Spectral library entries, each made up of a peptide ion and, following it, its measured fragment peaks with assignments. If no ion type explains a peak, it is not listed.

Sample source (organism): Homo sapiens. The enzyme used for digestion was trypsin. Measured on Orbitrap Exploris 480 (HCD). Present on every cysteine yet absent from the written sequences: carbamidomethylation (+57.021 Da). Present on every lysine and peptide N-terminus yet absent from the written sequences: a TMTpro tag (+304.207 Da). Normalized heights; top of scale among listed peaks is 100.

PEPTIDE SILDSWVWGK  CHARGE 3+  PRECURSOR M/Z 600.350
159.092 100 imm W
305.214 41 tag ion
339.200 8 y3-NH3++
392.245 11 b1
451.320 67 y1
505.330 16 b2
508.341 43 y2
618.415 8 b3
694.421 26 y3
733.443 22 b4
802.463 11 b5-H2O
820.472 19 b5
Confidence: high

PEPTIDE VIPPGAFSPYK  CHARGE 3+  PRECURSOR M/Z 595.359
120.081 65 imm F
136.076 17 imm Y
155.082 4 internal-PG
157.097 6 internal-SP-CO
167.081 2 internal-SP-H2O
183.149 2 internal-IP-CO
185.092 4 internal-SP
195.113 2 internal-PP
207.113 3 internal-FS-CO
211.144 2 internal-IP
226.118 5 internal-PGA
233.128 10 internal-PY-CO
235.108 3 internal-FS
252.134 19 internal-PPG
261.123 2 internal-PY
305.214 13 tag ion
323.171 12 internal-PPGA
356.222 12 y3++
376.288 12 a1
404.283 55 b1
451.320 44 y1
470.240 3 internal-PPGAF
489.372 5 a2
517.367 100 b2
557.272 3 internal-PPGAFS
614.383 31 y2
711.436 28 y3
768.494 11 b5
798.468 6 y4
811.536 2 a6
839.531 12 b6
Confidence: high

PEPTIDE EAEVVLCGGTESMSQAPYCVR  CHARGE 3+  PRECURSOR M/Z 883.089
158.092 3 y1-NH3
159.076 3 internal-GT
175.119 20 y1
191.085 3 internal-SM-CO
198.087 4 internal-SQ-H2O
213.087 2 internal-TE-H2O
216.098 7 internal-SQ
218.059 6 internal-CG
219.080 3 internal-SM
231.097 3 internal-TE
232.111 3 internal-CV-CO
233.128 4 internal-PY-CO
260.106 3 internal-CV
261.123 4 internal-PY
274.122 5 internal-LC
274.187 7 y2
275.081 9 internal-CGG
376.128 4 internal-CGGT
417.191 7 y3-NH3
421.154 11 internal-PYC
434.218 7 y3
434.257 12 b1
505.294 10 b2
520.222 3 internal-PYCV
597.281 4 y4
606.341 5 a3
634.337 67 b3
677.307 12 y5-NH3
694.334 66 y5
705.410 10 a4
733.405 100 b4
748.344 4 y6-NH3
765.371 30 y6
804.479 5 a5
832.473 90 b5
876.404 4 y7-NH3
893.429 12 y7
945.557 37 b6
980.462 31 y8
1077.593 3 a7
1105.588 7 b7
1111.503 12 y9
1162.610 3 b8
1198.534 21 y10
1219.631 3 b9
1327.577 8 y11
1485.645 3 y13
1542.666 7 y14
1702.697 4 y15
Confidence: high

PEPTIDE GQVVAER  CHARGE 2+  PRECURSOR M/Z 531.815
112.087 11 imm R-NH3
157.108 4 y1-H2O
158.092 15 y1-NH3
175.119 100 y1
287.135 8 y2-NH3
304.161 6 y2
305.214 7 tag ion
358.172 8 y3-NH3
362.236 7 b1
375.199 7 y3
457.240 4 y4-NH3
462.299 5 a2
474.268 7 y4
490.294 37 b2
561.368 11 a3
573.335 7 y5
589.363 50 b3
660.435 3 a4
688.431 16 b4
759.467 9 b5
Confidence: high